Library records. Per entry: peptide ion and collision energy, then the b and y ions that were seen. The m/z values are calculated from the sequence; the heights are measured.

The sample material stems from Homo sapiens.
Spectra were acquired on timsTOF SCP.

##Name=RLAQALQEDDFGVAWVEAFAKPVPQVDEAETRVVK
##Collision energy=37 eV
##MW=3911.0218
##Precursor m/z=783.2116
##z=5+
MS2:
Mz=327.21, I=774, ann=b6++
Mz=341.23, I=666, ann=b3
Mz=513.27, I=90, ann=b9++
Mz=540.33, I=999, ann=b5
Mz=653.41, I=765, ann=b6
Mz=685.87, I=675, ann=y12++
Mz=781.47, I=765, ann=b7
Mz=910.51, I=576, ann=b8
Mz=1025.54, I=396, ann=b9
Mz=1057.07, I=792, ann=y19++

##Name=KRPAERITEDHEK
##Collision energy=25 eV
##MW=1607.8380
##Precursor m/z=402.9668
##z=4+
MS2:
Mz=264.62, I=521, ann=y4++
Mz=291.67, I=437, ann=b5++
Mz=413.21, I=36, ann=y3
Mz=426.26, I=490, ann=b7++
Mz=436.21, I=353, ann=y7++
Mz=514.26, I=594, ann=y8++
Mz=528.24, I=165, ann=y4
Mz=541.31, I=325, ann=b9++
Mz=578.78, I=393, ann=y9++
Mz=582.34, I=349, ann=b5
Mz=598.82, I=999, ann=b10++
Mz=614.30, I=333, ann=y10++
Mz=657.28, I=229, ann=y5
Mz=662.83, I=297, ann=y11++
Mz=667.35, I=546, ann=b11++
Mz=738.44, I=249, ann=b6
Mz=758.33, I=225, ann=y6

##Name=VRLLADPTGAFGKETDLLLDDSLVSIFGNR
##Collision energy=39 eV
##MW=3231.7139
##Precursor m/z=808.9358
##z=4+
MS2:
Mz=256.18, I=610, ann=b2
Mz=346.18, I=547, ann=y3
Mz=369.26, I=474, ann=b3
Mz=493.25, I=271, ann=y4
Mz=497.79, I=564, ann=b10++
Mz=553.38, I=999, ann=b5
Mz=606.34, I=367, ann=y5
Mz=668.41, I=457, ann=b6
Mz=693.37, I=553, ann=y6
Mz=724.89, I=254, ann=y13++
Mz=728.40, I=694, ann=b14++
Mz=792.44, I=655, ann=y7
Mz=836.44, I=519, ann=b16++
Mz=892.98, I=909, ann=b17++
Mz=905.52, I=181, ann=y8
Mz=923.53, I=237, ann=b9
Mz=949.52, I=491, ann=b18++
Mz=953.99, I=547, ann=y17++
Mz=994.57, I=469, ann=b10
Mz=1046.55, I=254, ann=y19++
Mz=1063.58, I=243, ann=b20++
Mz=1107.58, I=209, ann=y10
Mz=1121.09, I=491, ann=b21++
Mz=1164.61, I=553, ann=b22++
Mz=1222.61, I=226, ann=y11

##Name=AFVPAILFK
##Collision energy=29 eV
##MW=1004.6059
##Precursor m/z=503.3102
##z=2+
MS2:
Mz=219.11, I=357, ann=b2
Mz=294.18, I=489, ann=y2
Mz=318.18, I=294, ann=b3
Mz=407.27, I=390, ann=y3
Mz=520.35, I=265, ann=y4
Mz=591.39, I=361, ann=y5
Mz=688.44, I=999, ann=y6
Mz=787.51, I=315, ann=y7

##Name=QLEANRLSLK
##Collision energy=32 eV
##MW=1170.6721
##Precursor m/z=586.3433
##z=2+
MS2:
Mz=242.15, I=661, ann=b2
Mz=260.20, I=716, ann=y2
Mz=347.23, I=999, ann=y3
Mz=371.19, I=527, ann=b3
Mz=442.23, I=669, ann=b4
Mz=460.31, I=724, ann=y4
Mz=712.37, I=378, ann=b6
Mz=801.49, I=425, ann=y7
Mz=912.49, I=511, ann=b8
Mz=930.54, I=385, ann=y8
Mz=1025.57, I=354, ann=b9
Mz=1043.62, I=488, ann=y9

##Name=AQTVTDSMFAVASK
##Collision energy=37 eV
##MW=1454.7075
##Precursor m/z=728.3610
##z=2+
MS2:
Mz=200.10, I=672, ann=b2
Mz=301.15, I=354, ann=b3
Mz=305.18, I=999, ann=y3
Mz=400.22, I=433, ann=b4
Mz=404.25, I=601, ann=y4
Mz=475.29, I=955, ann=y5
Mz=501.27, I=654, ann=b5
Mz=616.29, I=80, ann=b6
Mz=622.36, I=787, ann=y6
Mz=703.33, I=645, ann=b7
Mz=753.40, I=513, ann=y7
Mz=840.43, I=407, ann=y8
Mz=955.46, I=672, ann=y9
Mz=1056.50, I=911, ann=y10
Mz=1155.57, I=645, ann=y11
Mz=1256.62, I=345, ann=y12

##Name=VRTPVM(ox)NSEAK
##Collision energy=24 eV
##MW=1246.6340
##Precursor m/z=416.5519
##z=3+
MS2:
Mz=218.15, I=557, ann=y2
Mz=256.18, I=631, ann=b2
Mz=277.18, I=516, ann=b5++
Mz=347.19, I=827, ann=y3
Mz=357.22, I=999, ann=b3
Mz=407.72, I=74, ann=b7++
Mz=434.22, I=197, ann=y4
Mz=548.27, I=843, ann=y5
Mz=553.35, I=868, ann=b5
Mz=695.30, I=590, ann=y6
Mz=700.38, I=557, ann=b6
Mz=794.37, I=540, ann=y7

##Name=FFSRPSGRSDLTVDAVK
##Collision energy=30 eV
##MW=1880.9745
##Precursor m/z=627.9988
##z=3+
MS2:
Mz=317.22, I=473, ann=y3
Mz=432.25, I=452, ann=y4
Mz=511.76, I=850, ann=b9++
Mz=531.31, I=510, ann=y5
Mz=538.28, I=659, ann=b4
Mz=569.28, I=829, ann=b10++
Mz=625.82, I=786, ann=b11++
Mz=676.34, I=739, ann=b12++
Mz=725.88, I=558, ann=b13++
Mz=745.45, I=266, ann=y7
Mz=783.39, I=999, ann=b14++
Mz=818.91, I=510, ann=b15++
Mz=867.96, I=691, ann=y16++
Mz=868.44, I=600, ann=b16++
Mz=1500.81, I=48, ann=y14

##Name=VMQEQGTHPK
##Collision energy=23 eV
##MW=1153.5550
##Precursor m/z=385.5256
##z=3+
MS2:
Mz=244.17, I=426, ann=y2
Mz=381.22, I=925, ann=y3
Mz=462.73, I=617, ann=y8++
Mz=482.27, I=999, ann=y4
Mz=488.22, I=514, ann=b4
Mz=528.25, I=749, ann=y9++
Mz=539.29, I=852, ann=y5
Mz=667.35, I=309, ann=y6
Mz=796.39, I=433, ann=y7
Mz=924.45, I=521, ann=y8

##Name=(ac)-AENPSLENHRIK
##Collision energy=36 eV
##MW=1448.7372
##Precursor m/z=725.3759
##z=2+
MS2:
Mz=416.30, I=686, ann=y3
Mz=541.23, I=669, ann=b5
Mz=553.36, I=712, ann=y4
Mz=667.40, I=417, ann=y5
Mz=796.44, I=269, ann=y6
Mz=996.56, I=625, ann=y8
Mz=1093.61, I=999, ann=y9
Mz=1207.65, I=113, ann=y10

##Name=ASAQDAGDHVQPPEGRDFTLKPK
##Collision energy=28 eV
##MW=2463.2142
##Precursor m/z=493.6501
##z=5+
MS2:
Mz=244.17, I=806, ann=y2
Mz=372.26, I=593, ann=y3
Mz=485.34, I=586, ann=y4
Mz=531.31, I=506, ann=y9++
Mz=595.83, I=999, ann=y10++
Mz=644.36, I=859, ann=y11++
Mz=692.88, I=846, ann=y12++
Mz=756.91, I=446, ann=y13++
Mz=806.45, I=626, ann=y14++
Mz=874.98, I=633, ann=y15++
Mz=1061.61, I=180, ann=y9
Mz=1287.71, I=460, ann=y11

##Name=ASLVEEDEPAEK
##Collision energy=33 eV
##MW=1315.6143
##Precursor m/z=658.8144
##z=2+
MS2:
Mz=272.16, I=261, ann=b3
Mz=276.16, I=148, ann=y2
Mz=347.19, I=282, ann=y3
Mz=371.23, I=545, ann=b4
Mz=444.25, I=407, ann=y4
Mz=500.27, I=165, ann=b5
Mz=573.29, I=322, ann=y5
Mz=629.31, I=261, ann=b6
Mz=688.31, I=362, ann=y6
Mz=744.34, I=188, ann=b7
Mz=817.36, I=303, ann=y7
Mz=873.38, I=223, ann=b8
Mz=946.40, I=999, ann=y8
Mz=970.44, I=179, ann=b9
Mz=1041.47, I=136, ann=b10
Mz=1045.47, I=334, ann=y9
Mz=1158.55, I=136, ann=y10

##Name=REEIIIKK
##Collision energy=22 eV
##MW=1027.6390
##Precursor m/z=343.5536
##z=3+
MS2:
Mz=286.15, I=999, ann=b2
Mz=388.29, I=146, ann=y3
Mz=415.19, I=763, ann=b3
Mz=501.38, I=723, ann=y4
Mz=528.28, I=804, ann=b4
Mz=614.46, I=796, ann=y5
Mz=641.36, I=690, ann=b5
Mz=754.45, I=430, ann=b6

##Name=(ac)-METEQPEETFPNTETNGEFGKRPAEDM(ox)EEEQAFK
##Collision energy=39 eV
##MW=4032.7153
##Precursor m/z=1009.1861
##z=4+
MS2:
Mz=303.10, I=593, ann=b2
Mz=404.15, I=861, ann=b3
Mz=533.19, I=999, ann=b4
Mz=661.25, I=520, ann=b5
Mz=751.36, I=577, ann=y6
Mz=758.30, I=804, ann=b6
Mz=862.40, I=975, ann=y14++
Mz=964.45, I=845, ann=y16++
Mz=1114.50, I=999, ann=y19++